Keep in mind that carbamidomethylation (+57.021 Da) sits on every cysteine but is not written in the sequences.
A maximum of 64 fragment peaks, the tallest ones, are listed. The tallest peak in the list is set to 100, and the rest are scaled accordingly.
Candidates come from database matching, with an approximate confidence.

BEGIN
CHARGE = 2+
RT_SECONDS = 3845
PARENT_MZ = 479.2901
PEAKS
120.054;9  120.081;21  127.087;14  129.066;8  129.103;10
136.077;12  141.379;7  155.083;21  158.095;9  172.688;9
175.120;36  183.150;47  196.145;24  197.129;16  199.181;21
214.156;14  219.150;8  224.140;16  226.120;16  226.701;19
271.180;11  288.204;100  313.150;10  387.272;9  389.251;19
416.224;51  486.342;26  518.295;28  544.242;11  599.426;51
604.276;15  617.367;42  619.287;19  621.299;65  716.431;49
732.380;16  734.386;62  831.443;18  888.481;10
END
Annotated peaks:
m/z 175.120: y1
m/z 288.204: y2
m/z 389.251: y3
m/z 518.295: y4
m/z 617.367: y5
m/z 716.431: y6
m/z 158.095: y1-17
m/z 271.180: y2-17
m/z 224.140: b2-18
m/z 214.156: a2
Shortlist: {"QLVVETIR": "99%"}
PTMs: none | Chemical formula: C42H76N12O13 | Theoretical neutral mass: 956.5655 Da | Error: +0.2 ppm | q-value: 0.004 | Protein's organism: Homo sapiens | Observed mass: 956.566 Da | Termini: one end was not made by the enzyme

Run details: The biological source of the sample is Homo sapiens. The sample: strain: HEK293T; material: nuclear extract; extract: pull-down with biotinylated G4-containing core promoter DNA; treatment: TMPyP4; dose: 20 µM. The protease used was trypsin. The measurements used Orbitrap Exploris 480 as the mass spectrometer and HCD for fragmentation.